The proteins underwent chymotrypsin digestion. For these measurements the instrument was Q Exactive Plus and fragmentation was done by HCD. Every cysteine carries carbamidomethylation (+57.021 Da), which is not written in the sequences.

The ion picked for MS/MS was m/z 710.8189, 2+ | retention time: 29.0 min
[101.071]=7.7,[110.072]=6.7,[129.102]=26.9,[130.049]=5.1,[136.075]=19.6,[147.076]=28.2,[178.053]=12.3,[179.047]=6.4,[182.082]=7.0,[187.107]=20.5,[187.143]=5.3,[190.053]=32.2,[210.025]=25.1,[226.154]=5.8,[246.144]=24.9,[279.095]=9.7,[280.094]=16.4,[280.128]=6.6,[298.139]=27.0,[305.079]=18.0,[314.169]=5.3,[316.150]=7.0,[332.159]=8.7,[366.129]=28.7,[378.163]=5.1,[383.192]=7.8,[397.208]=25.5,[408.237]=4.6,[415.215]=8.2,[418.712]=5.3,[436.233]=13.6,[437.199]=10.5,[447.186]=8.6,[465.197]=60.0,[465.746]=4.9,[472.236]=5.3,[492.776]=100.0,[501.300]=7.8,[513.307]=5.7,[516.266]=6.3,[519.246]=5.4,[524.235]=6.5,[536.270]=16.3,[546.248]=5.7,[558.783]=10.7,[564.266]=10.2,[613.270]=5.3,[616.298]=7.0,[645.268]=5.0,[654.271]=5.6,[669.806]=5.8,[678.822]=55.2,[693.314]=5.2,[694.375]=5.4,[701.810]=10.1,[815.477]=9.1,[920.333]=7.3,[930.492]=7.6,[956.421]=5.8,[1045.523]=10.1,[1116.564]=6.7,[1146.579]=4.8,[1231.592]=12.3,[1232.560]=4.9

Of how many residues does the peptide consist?
Length: 13 residues.

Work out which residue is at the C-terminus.
Leucine or isoleucine (L/I).

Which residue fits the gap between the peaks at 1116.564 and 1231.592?
The gap amounts to 115.028; the matching residue is aspartate (D) at residue mass 115.027.

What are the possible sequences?
(+42.01)-M(+15.99)DADDSRAPKGSL
Confidence: 99%

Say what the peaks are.
m/z 678.822: parent-CH4SO++
m/z 190.053: b1
m/z 305.079: b2
m/z 1231.592: y12
m/z 558.783: y11++
m/z 701.810: parent-H2O++
m/z 1045.523: y10
m/z 815.477: y8
m/z 501.300: y5
m/z 930.492: y9
m/z 920.333: b8
m/z 616.298: y12++
m/z 1116.564: y11
m/z 645.268: b12++
m/z 465.746: y9++
m/z 408.237: y8++

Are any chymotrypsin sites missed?
It has none.

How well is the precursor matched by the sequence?
The error is -4.8 ppm, given a calculated m/z of 710.8223.

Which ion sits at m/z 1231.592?
The ion y12 gives the peak at m/z 1231.592; it corresponds to the last 12 residues (DADDSRAPKGSL), charge 1+.